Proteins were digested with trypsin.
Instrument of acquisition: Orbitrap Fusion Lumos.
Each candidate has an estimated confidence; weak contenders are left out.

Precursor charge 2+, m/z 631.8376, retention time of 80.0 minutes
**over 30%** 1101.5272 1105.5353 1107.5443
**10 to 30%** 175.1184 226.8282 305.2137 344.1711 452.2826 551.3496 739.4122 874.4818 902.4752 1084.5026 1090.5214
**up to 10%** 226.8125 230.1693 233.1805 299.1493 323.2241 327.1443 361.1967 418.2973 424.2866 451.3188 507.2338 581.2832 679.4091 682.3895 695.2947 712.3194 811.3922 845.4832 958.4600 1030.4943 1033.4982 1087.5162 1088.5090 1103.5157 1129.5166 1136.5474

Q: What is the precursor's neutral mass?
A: M = (m/z − 1.00728) × 2 = 1261.661 Da.

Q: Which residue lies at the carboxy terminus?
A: Arginine, R.

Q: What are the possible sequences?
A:
1) (+304.21)-FVMGYWR (99%)

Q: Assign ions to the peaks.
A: y1 at 175.1184 | y2 at 361.1967 | y4 at 581.2832 | y5 at 712.3194 | y6 at 811.3922 | b1 at 452.2826 | b2 at 551.3496 | b3 at 682.3895 | b4 at 739.4122 | b5 at 902.4752 | y2-NH3 at 344.1711 | y3-NH3 at 507.2338 | y5-NH3 at 695.2947 | a1 at 424.2866 | a5 at 874.4818 | intact tag at 305.2137

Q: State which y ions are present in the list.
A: y1, y2, y4, y5 and y6.

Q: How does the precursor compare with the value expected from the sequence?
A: The calculated m/z is 631.8374, so the error is +0.3 ppm.

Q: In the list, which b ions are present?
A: b1, b2, b3, b4 and b5.

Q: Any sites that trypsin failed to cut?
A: None present.